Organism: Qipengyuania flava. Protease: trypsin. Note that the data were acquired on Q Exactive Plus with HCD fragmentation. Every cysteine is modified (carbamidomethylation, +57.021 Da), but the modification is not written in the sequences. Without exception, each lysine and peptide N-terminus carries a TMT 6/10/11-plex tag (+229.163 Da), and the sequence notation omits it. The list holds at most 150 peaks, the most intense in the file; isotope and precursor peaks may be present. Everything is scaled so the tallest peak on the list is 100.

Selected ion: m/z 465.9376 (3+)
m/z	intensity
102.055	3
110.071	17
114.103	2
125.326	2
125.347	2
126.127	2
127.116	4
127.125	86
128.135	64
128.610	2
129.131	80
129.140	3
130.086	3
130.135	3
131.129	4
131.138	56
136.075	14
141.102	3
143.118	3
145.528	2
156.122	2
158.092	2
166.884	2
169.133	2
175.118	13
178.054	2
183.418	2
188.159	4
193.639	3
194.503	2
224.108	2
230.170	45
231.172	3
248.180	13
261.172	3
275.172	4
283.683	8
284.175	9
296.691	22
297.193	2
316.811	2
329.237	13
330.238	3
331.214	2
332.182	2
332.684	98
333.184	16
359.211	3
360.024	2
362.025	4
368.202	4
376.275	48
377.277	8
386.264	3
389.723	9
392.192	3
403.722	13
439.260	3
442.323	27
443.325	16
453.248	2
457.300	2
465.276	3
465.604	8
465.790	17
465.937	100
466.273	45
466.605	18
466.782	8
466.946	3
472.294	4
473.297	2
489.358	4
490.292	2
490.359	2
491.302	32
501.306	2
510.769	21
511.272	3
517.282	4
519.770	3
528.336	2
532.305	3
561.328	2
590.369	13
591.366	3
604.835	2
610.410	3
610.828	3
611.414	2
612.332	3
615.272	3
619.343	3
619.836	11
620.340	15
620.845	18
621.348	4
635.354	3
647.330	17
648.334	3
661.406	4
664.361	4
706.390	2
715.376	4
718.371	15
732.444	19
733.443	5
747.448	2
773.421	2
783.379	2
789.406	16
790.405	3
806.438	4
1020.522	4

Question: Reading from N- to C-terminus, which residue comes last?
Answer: Lysine, K.

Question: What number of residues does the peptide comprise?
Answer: Its length is 8 residues.

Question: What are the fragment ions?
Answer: y1 +K (376.275), y2 +D (491.302), y3 +V (590.369), y4 +A (661.406), y5 +A (732.444), b1 2+ +R (193.639), b2 2+ +Y (275.172), b3 +D (664.361), b3 2+ (332.684), b4 2+ +A (368.202), b5 +A (806.438), b5 2+ (403.722), b6 2+ +V (453.248), b7 +D (1020.522), b7 2+ (510.769), b2-NH3 (532.305), b3-NH3 (647.330), b4-NH3 (718.371), b5-NH3 (789.406), precursor 3+ (465.937), Y immonium (136.075), cleaved tag (230.170), reporter (126.127), reporter (127.125), reporter (128.135), reporter (129.131), reporter (129.140), reporter (130.135), reporter (131.138), cleaved tag M+1 (231.172), b3 2+ M+1 (333.184), y1 M+1 (377.277), precursor 3+ M+1 (466.273), precursor 3+ M+2 (466.605), b7 2+ M+1 (511.272), y3 M+1 (591.366), b3-NH3 M+1 (648.334), y5 M+1 (733.443), b5-NH3 M+1 (790.405)

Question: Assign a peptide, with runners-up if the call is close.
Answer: RYDAAVDK, 99%

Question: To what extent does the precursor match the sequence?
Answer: The deviation from the calculated m/z of 465.9381 is -1.0 ppm.